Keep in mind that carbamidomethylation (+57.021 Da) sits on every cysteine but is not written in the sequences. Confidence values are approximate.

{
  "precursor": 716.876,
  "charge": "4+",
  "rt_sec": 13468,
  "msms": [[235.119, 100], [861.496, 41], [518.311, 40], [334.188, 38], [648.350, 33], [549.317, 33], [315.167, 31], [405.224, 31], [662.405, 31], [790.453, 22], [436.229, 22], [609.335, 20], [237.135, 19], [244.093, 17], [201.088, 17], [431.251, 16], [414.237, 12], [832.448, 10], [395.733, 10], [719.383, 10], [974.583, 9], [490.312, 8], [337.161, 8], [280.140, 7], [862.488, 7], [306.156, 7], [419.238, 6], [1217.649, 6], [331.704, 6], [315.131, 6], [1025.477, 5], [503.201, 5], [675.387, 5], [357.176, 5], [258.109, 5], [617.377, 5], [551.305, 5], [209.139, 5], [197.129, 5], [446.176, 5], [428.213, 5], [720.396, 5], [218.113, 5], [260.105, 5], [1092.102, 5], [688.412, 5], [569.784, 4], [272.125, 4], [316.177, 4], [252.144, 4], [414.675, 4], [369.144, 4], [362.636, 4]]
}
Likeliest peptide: AAHGVLLQALNEMQADAEAVLAPHVPAQ, firm, 99%
PTMs: none; Formula: C125H202N36O39S; Intensity explained: 82%; Backbone bonds with an ion: 14 of 27; Source protein: IRG-type G domain-containing protein (IRGQ, A0ABI7YYL5); Protein positions: 602-629; Protein's organism: Felis catus; Order not shown by the fragments: A1-H3, N11-E12, M13-L21, P23-H24, A27-Q28
Peak annotations: 235.119 int. PH, 861.496 b9, 334.188 int. PHV, 648.350 y6, 549.317 b6, 315.167 y3, 405.224 int. APHV, 662.405 b7, 790.453 b8, 436.229 b5, 609.335 b12 2+, 237.135 int. HV, 244.093 int. NE, 201.088 y2-NH3, 431.251 b9 2+, 414.237 y4, 395.733 b8 2+, 719.383 y7, 974.583 b10, 337.161 b4, 280.140 b3, 306.156 int. APH, 419.238 int. LAPH, 1217.649 b12, 331.704 b7 2+, 315.131 int. QAD, 357.176 int. LNE, 258.109 int. ADA, 209.139 int. HV-CO, 197.129 int. VP, 428.213 int. ALNE, 218.113 y2, 260.105 int. MQ, 272.125 int. AEA, 252.144 a3

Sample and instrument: The analysed material came from Felis catus. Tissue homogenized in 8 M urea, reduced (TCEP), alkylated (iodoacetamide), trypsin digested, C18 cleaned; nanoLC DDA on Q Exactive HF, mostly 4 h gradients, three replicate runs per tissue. Conditions of this sample: material: brain tissue; health: healthy. Proteins were cut into peptides with trypsin. Setup: Q Exactive HF, HCD.